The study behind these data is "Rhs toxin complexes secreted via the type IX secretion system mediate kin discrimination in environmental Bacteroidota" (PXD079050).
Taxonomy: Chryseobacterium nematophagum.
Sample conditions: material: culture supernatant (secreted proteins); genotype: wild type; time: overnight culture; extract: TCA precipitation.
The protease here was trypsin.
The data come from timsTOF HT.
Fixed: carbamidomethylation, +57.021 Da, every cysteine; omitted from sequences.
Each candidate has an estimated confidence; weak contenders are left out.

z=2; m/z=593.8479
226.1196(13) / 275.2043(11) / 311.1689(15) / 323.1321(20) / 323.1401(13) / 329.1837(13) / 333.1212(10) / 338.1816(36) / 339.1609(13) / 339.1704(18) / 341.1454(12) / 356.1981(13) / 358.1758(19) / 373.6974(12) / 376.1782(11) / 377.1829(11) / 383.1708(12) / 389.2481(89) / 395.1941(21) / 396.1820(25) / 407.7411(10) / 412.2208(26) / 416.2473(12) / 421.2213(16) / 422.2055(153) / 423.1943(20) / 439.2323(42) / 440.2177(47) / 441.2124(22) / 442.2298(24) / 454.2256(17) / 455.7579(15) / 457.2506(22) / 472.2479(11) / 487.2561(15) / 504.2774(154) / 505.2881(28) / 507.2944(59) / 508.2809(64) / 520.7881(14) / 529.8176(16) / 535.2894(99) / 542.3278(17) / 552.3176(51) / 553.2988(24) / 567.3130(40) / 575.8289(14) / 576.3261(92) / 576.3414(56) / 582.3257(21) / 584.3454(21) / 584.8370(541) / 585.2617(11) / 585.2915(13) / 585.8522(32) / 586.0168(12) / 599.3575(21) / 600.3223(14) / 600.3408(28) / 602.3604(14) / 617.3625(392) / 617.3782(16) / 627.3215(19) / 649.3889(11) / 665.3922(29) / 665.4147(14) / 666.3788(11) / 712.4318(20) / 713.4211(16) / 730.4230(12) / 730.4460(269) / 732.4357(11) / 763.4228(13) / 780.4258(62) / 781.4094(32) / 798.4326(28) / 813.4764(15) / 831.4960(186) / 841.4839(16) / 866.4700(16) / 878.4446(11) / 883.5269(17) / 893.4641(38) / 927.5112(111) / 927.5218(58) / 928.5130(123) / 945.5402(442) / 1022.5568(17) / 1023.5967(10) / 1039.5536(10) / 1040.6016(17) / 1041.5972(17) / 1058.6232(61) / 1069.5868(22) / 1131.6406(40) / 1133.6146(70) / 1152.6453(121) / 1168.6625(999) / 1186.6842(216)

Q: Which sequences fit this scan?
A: QINTIIDNKK
P(correct): 99%

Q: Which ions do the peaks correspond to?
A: y2 at 275.2043, INT-H2O internal at 311.1689, INT internal at 329.1837, b3-H2O at 338.1816, b3-NH3 at 339.1704, b3 at 356.1981, y3 at 389.2481, y7-NH3(2+) at 407.7411, y7(2+) at 416.2473, b4-H2O at 439.2323, b4-NH3 at 440.2177, y4-NH3 at 487.2561, y4 at 504.2774, b9(2+) at 520.7881, y9(2+) at 529.8176, b5-H2O at 552.3176, b5-NH3 at 553.2988, parent-H2O(2+) at 584.8370, y5-H2O at 599.3575, y5-NH3 at 600.3408, y5 at 617.3625, b6-H2O at 665.3922, b6-NH3 at 666.3788, y6-H2O at 712.4318, y6-NH3 at 713.4211, y6 at 730.4460, b7-H2O at 780.4258, b7-NH3 at 781.4094, b7 at 798.4326, y7-H2O at 813.4764, y7 at 831.4960, y8-H2O at 927.5218, y8-NH3 at 928.5130, y8 at 945.5402, b9-H2O at 1022.5568, y9-H2O at 1040.6016, y9-NH3 at 1041.5972, y9 at 1058.6232, parent at 1186.6842

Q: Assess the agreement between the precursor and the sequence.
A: Referenced to the computed m/z of 593.8431, the error is +8.0 ppm.